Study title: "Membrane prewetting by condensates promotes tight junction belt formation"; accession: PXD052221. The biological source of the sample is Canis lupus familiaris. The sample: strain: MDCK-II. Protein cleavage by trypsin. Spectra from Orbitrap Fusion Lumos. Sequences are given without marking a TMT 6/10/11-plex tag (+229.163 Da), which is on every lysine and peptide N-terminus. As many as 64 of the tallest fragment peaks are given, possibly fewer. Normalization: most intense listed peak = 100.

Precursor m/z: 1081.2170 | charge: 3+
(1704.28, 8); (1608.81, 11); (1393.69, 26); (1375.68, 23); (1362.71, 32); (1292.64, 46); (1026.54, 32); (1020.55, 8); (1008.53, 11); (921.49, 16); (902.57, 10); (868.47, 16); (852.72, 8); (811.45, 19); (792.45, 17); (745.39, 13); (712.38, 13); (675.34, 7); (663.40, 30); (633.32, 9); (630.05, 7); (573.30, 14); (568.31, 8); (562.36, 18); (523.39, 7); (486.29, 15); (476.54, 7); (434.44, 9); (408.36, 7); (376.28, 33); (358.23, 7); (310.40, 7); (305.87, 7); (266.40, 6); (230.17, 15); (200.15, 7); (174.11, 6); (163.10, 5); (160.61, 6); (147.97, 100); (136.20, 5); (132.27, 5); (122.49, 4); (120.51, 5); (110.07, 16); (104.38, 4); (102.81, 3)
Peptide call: QQPEVGASHETLQGSTPGSTVEETWK (secure, 99%)
Molecular formula: C134[13C]8H223N35[15N]2O49
Monoisotopic mass: 3240.6304 Da
Precursor error: -0.4 ppm
Cleavages seen: 15 of 25
Neutral mass: 3240.629 Da
Fragment ions: 376.28 -> y1, 562.36 -> y2, 663.40 -> y3, 792.45 -> y4, 921.49 -> y5, 1020.55 -> y6, 1362.71 -> y10, 358.23 -> b1, 486.29 -> b2, 712.38 -> b4, 811.45 -> b5, 868.47 -> b6, 1026.54 -> b8, 1292.64 -> b10, 1393.69 -> b11, 1008.53 -> b8-H2O, 573.30 -> b9-H2O^2, 1375.68 -> b11-H2O, 110.07 -> imm H, 230.17 -> whole tag